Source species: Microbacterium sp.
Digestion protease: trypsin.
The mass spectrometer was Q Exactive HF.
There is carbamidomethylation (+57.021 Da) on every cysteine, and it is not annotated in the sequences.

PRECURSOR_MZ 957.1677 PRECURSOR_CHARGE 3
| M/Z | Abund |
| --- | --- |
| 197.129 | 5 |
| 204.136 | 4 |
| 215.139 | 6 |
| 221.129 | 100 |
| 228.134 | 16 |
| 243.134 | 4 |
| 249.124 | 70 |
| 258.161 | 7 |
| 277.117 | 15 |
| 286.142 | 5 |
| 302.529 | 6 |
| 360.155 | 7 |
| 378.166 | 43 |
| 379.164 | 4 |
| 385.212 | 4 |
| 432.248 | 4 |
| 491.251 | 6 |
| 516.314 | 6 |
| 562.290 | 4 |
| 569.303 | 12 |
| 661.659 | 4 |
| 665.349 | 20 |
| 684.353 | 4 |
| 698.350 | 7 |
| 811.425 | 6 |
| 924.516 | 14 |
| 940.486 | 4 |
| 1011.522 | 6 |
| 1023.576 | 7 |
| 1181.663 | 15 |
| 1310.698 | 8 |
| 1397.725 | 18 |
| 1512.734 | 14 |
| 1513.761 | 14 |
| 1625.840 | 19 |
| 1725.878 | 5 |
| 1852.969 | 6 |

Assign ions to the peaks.
a2	221.129
b2	249.124
b3	378.166
y15	1625.840
y13	1397.725
int VQ	228.134
int FE	277.117
y11	1181.663
y8	924.516
y14	1512.734
y5	569.303
y12	1310.698
y6	698.350
y9	1023.576
b3-H2O	360.155
int EI-CO	215.139
y17	1852.969
y7	811.425
b4	491.251
int DGI	286.142
int EI	243.134
b5	562.290
y4	432.248
y2	204.136

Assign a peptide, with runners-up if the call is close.
TFEIAADGIVQVLDSEGTVLIEHEVGK
ID confidence: high

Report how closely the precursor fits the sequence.
Theory gives m/z 957.1658; the error is then +2.0 ppm.

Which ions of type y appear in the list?
y2, y4, y5, y6, y7, y8, y9, y11, y12, y13, y14, y15 and y17.

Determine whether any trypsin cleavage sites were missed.
No site was missed.

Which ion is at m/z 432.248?
The signal at m/z 432.248 corresponds to y4, namely the last 4 residues (EVGK), charge 1+.